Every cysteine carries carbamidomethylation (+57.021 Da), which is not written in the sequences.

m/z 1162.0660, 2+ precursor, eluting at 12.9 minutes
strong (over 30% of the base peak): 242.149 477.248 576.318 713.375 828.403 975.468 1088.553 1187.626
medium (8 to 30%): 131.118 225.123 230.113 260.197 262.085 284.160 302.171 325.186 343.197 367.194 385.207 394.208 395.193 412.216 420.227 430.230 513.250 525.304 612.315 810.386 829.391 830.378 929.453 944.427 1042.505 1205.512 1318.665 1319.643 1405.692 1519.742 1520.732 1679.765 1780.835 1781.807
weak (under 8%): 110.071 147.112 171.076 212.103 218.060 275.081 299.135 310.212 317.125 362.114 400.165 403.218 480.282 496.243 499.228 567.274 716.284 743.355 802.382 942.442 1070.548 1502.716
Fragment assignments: y1 +K at 147.112, y2 +L at 260.197, y3 +C at 420.227, y4 +G at 477.248, y5 +V at 576.318, y6 +H at 713.375, y7 +D at 828.403, y8 +F at 975.468, y9 +L at 1088.553, y10 +V at 1187.626, y11 +M at 1318.665, y12 +S at 1405.692, y13 +N at 1519.742, y14 +C at 1679.765, b2 +LQ at 242.149, b3 +T at 343.197, b4 +S at 430.230, y7-H2O at 810.386, y9-H2O at 1070.548, y13-NH3 at 1502.716, b2-NH3 at 225.123, b3-H2O at 325.186, b4-H2O at 412.216, b5-H2O at 525.304, int. QT-H2O at 212.103, int. GC at 218.060, int. QT at 230.113, int. TC at 262.085, int. CN at 275.081, int. TSL-H2O at 284.160, int. TSL at 302.171, int. VGC at 317.125, int. CNS at 362.114, int. TSLT at 403.218, int. FDHV at 499.228, immonium H at 110.071, y13 isotope at 1520.732
Leading candidate: LQTSLTCNSMVLFDHVGCLK
Conf.: firm, 99%
Next best: none close
Modifications: only the fixed ones
Formula: C99H163N27O31S3
Cleavages seen: 17 of 19
Order not fixed by the main ion series: L1-Q2, L5-T6

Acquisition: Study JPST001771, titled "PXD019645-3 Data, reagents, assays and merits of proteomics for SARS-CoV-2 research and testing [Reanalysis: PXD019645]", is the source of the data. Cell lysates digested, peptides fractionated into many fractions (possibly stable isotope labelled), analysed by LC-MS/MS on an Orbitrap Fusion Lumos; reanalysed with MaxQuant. Sample details: material: cells. The digestion used trypsin. The mass spectrometer used for acquisition was Orbitrap Fusion Lumos.